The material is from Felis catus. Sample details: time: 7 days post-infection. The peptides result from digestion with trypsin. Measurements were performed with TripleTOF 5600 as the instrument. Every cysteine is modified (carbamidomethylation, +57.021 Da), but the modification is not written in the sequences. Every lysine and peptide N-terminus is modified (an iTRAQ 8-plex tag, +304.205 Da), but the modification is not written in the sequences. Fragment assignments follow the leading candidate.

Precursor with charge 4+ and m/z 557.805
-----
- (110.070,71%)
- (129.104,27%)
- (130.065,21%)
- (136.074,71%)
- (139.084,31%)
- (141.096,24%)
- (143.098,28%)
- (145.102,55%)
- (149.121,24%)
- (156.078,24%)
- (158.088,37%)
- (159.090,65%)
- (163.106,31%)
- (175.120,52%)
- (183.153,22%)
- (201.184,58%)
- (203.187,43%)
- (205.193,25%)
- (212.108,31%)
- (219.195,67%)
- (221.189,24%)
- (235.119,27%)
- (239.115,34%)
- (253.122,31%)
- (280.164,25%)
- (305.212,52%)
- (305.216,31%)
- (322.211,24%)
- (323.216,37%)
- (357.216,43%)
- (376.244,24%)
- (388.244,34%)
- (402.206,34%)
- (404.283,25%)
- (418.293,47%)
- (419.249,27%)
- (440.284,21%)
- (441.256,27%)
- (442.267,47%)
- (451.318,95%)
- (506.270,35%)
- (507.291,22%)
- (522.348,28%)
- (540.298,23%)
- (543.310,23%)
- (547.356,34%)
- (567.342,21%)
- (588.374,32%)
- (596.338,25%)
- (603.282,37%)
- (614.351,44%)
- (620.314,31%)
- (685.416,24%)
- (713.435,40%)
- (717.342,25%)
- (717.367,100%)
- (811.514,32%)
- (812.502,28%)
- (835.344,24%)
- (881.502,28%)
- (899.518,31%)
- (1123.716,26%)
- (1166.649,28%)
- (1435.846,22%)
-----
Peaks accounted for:
- 110.070: Imm-H
- 159.090: Imm-W
- 175.120: y1
- 305.212: cleaved tag
- 357.216: b4(2+)
- 441.256: b6-H2O(2+)
- 442.267: b1
- 506.270: y4
- 543.310: b2
- 596.338: b3-H2O
- 603.282: y5-NH3
- 614.351: b3
- 620.314: y5
- 713.435: b4
- 717.367: y6
- 812.502: b5
- 881.502: b6-H2O
- 899.518: b6
Likeliest peptide: HTAVVSWGGVNVPNSPFR
Assignment confidence: very strong, 99%
Molecular formula: C94[13C]7H154N29[15N]O27
Explained intensity: 34%
Bonds covered: 10 of 17
Neutral mass: 2227.191 Da